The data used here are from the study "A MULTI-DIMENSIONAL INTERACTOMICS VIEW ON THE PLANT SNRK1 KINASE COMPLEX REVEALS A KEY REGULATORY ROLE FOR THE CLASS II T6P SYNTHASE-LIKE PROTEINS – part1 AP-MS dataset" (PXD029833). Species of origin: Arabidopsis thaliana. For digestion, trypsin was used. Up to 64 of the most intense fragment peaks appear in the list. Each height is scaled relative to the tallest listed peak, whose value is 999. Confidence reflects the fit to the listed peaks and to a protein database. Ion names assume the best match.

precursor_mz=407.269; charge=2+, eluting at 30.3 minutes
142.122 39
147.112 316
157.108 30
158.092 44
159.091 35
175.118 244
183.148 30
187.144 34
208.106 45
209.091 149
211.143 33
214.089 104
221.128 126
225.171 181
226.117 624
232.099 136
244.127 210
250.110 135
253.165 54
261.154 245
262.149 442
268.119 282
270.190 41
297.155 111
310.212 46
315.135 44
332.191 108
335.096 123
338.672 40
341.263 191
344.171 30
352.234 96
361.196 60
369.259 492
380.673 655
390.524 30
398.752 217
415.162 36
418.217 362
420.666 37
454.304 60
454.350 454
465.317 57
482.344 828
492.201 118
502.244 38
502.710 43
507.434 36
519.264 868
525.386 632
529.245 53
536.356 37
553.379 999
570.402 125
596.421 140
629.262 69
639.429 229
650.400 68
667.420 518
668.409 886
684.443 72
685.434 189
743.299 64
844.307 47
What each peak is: 147.112 is y1 +K, 261.154 is y2 +N, 332.191 is y3 +A, 270.190 is b2 +RL, 369.259 is b3 +V, 482.344 is b4 +I, 553.379 is b5 +A, 667.420 is b6 +N, 244.127 is y2-17, 253.165 is b2-17, 352.234 is b3-17, 465.317 is b4-17, 536.356 is b5-17, 650.400 is b6-17, 341.263 is a3, 454.350 is a4, 525.386 is a5, 639.429 is a6, 398.752 is precursor-17^2
Best candidate: RLVIANK
ID confidence: 99%
Mods: none | Molecular formula: C36H68N12O9 | Neutral mass: 812.523 Da | Order not shown by the fragments: R1-L2